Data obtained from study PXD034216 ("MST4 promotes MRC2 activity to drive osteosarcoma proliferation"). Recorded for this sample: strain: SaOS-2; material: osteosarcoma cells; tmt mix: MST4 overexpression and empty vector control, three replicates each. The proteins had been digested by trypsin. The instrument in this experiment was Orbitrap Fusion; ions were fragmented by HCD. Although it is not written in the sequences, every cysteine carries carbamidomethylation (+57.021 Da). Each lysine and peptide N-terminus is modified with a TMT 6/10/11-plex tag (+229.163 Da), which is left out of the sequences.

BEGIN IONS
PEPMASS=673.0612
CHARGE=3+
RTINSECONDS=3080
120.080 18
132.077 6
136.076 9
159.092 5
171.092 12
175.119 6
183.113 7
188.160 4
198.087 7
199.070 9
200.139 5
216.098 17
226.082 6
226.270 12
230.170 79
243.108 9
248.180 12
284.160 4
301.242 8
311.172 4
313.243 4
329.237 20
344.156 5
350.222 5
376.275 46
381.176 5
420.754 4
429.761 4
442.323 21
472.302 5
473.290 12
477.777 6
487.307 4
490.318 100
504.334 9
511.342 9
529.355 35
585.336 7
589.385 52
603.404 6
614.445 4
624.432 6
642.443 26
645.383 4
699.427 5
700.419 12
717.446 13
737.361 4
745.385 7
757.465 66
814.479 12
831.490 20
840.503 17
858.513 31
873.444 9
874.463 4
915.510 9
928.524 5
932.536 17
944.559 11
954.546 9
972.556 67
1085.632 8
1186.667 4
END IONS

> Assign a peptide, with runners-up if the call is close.
VLSLDTNITNQVNK
Probability: 0.99
Also possible: none found

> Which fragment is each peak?
376.275: y1+ +K | 490.318: y2+ +N | 589.385: y3+ +V | 717.446: y4+ +Q | 831.490: y5+ +N | 932.536: y6+ +T | 329.237: b1+ +V | 442.323: b2+ +L | 529.355: b3+ +S | 642.443: b4+ +L | 757.465: b5+ +D | 858.513: b6+ +T | 972.556: b7+ +N | 1085.632: b8+ +I | 473.290: y2-NH3+ | 700.419: y4-NH3+ | 915.510: y6-NH3+ | 511.342: b3-H2O+ | 624.432: b4-H2O+ | 840.503: b6-H2O+ | 954.546: b7-H2O+ | 301.242: a1+ | 614.445: a4+ | 944.559: a7+ | 198.087: int(TN-H2O) | 216.098: int(TN) | 243.108: int(NQ) | 344.156: int(TNQ) | 230.170: whole tag

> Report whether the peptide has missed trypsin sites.
No.

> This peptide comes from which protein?
DNA polymerase epsilon catalytic subunit A (POLE, Q07864), residues 2111 to 2124.

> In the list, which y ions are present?
y1, y2, y3, y4, y5 and y6.

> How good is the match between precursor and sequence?
That is an error of -0.2 ppm, since the calculated m/z is 673.0613.